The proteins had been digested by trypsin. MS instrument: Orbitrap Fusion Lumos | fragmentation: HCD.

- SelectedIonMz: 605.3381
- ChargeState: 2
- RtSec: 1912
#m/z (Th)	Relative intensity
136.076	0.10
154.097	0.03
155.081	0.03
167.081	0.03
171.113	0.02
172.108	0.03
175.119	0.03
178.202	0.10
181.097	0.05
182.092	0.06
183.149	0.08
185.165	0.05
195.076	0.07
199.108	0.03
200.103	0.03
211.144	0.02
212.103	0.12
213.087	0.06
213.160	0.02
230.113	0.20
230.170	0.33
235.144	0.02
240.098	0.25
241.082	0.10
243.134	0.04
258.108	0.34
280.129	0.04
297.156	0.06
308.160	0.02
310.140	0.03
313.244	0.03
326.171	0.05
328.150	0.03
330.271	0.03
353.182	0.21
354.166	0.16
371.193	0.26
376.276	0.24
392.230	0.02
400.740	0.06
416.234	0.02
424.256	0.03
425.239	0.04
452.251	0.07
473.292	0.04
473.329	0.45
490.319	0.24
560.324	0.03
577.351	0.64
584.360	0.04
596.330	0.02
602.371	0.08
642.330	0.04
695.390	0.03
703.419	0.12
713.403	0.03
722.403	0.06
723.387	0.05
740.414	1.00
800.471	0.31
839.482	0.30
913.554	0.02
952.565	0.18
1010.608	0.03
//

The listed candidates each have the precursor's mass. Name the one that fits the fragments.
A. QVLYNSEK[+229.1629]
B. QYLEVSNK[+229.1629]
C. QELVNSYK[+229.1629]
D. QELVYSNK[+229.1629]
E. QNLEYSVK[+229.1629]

Option D. b and y ions matched in the spectrum: 1 for A, 3 for B, 6 for C, 8 for D and 1 for E.

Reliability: firm
Fragment annotation:
136.08,imm(Y)
185.17,internal-LV-CO
213.16,internal-LV
230.11,a2+
230.17,tag ion
240.10,b2-H2O+
241.08,b2-NH3+
243.13,internal-EL
258.11,b2+
353.18,b3-H2O+
354.17,b3-NH3+
371.19,b3+
376.28,y1+
452.25,b4-H2O+
473.29,y2-NH3+
490.32,y2+
560.32,y3-NH3+
577.35,y3+
596.33,precursor-H2O++
722.40,y4-H2O+
723.39,y4-NH3+
740.41,y4+
839.48,y5+
952.57,y6+